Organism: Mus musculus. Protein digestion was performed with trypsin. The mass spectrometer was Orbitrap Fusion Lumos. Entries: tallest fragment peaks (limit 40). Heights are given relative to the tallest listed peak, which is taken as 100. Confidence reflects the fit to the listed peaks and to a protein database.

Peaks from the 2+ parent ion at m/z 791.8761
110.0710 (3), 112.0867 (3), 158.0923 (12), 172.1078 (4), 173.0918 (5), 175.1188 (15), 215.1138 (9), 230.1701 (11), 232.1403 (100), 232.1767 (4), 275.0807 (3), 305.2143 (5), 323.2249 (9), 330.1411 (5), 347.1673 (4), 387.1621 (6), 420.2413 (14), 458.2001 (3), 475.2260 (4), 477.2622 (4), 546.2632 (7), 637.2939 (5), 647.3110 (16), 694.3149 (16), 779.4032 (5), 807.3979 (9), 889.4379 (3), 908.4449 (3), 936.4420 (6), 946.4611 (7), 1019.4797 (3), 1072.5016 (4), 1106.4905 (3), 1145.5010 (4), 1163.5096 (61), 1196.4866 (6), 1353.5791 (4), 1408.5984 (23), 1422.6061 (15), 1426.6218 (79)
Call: [TMTpro]-DGC[Carbamidomethyl]GLETAAGN[Deamidated]GR, probability 0.99
Mods: a TMTpro tag on the N-terminus, carbamidomethylation on C3 and deamidation on N11
Formula: C56[13C]7H104N18[15N]2O25S
Calculated mass: 1581.7378 Da
Intensity explained: 68%
Bond coverage: 11 of 12
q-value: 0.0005
Protein: Prefoldin subunit 3 (Vbp1, P61759)
Residues: 6-18
Measured neutral mass: 1581.738 Da
Order not fixed by the main ion series: A9-G10
Peak labels: y1 (175.1188), y2 (232.1403), y3 (347.1673), y5 (475.2260), y6 (546.2632), y7 (647.3110), y9 (889.4379), y10 (946.4611), y11 (1106.4905), y12 (1163.5096), b1 (420.2413), b2 (477.2622), b3 (637.2939), b4 (694.3149), b5 (807.3979), b6 (936.4420), y1-17 (158.0923), y2-17 (215.1138), y3-17 (330.1411), y4-17 (387.1621), y5-17 (458.2001), y12-18 (1145.5010), b7-18 (1019.4797), a5 (779.4032), a6 (908.4449), internal TA (173.0918), internal GC[Carbamidomethyl]G (275.0807), Imm-R-17 (112.0867), whole tag (305.2143)